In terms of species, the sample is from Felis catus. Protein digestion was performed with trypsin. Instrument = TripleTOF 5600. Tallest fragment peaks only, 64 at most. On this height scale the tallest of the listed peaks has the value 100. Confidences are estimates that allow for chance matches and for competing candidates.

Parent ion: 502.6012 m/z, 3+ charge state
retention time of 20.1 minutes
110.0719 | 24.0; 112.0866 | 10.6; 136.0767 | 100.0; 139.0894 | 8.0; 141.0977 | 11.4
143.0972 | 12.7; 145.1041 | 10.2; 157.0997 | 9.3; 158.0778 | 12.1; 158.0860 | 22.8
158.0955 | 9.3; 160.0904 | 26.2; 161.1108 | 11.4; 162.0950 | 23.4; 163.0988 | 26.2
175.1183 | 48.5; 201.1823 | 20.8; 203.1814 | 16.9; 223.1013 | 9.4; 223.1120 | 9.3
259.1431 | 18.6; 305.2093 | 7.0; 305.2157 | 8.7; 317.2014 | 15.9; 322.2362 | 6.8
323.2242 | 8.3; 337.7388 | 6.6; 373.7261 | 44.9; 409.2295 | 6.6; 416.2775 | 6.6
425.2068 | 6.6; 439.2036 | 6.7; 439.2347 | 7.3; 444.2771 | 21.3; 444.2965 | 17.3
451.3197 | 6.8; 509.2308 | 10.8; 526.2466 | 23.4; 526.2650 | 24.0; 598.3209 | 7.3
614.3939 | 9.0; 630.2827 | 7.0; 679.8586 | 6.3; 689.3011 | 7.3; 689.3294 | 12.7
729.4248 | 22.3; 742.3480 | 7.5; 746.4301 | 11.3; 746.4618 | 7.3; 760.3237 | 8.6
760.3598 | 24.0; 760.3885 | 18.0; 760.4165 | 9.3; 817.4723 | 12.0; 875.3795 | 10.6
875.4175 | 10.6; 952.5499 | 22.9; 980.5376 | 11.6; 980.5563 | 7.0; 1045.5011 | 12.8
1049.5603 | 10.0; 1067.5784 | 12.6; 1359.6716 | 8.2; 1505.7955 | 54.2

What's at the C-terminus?
That is arginine (R).

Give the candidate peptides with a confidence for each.
[iTRAQ8plex]-RGLDAYSYTR - confident, 99%

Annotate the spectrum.
y1 at 175.1183, y3 at 439.2347, y4 at 526.2650, y5 at 689.3294, y6 at 760.3598, y7 at 875.3795, y9 at 1045.5011, b4++ at 373.7261, b5 at 817.4723, b6 at 980.5376, b7 at 1067.5784, y1-NH3 at 158.0955, y2-NH3 at 259.1431, y4-NH3 at 509.2308, y6-H2O at 742.3480, b3-NH3 at 614.3939, b4-NH3 at 729.4248, b7-H2O at 1049.5603, a6 at 952.5499, parent at 1505.7955, imm. R-NH3 at 112.0866, imm. Y at 136.0767, cleaved tag at 305.2093

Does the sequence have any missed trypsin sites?
The sequence shows 1: after R1.

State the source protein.
Peptidase M14 domain-containing protein (CPO, A0ABI7Z958), residues 41 to 50.

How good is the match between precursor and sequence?
Referenced to the computed m/z of 502.6053, the error is -8.2 ppm.

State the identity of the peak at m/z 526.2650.
The ion y4 accounts for m/z 526.2650: the last 4 residues (SYTR), charge 1+.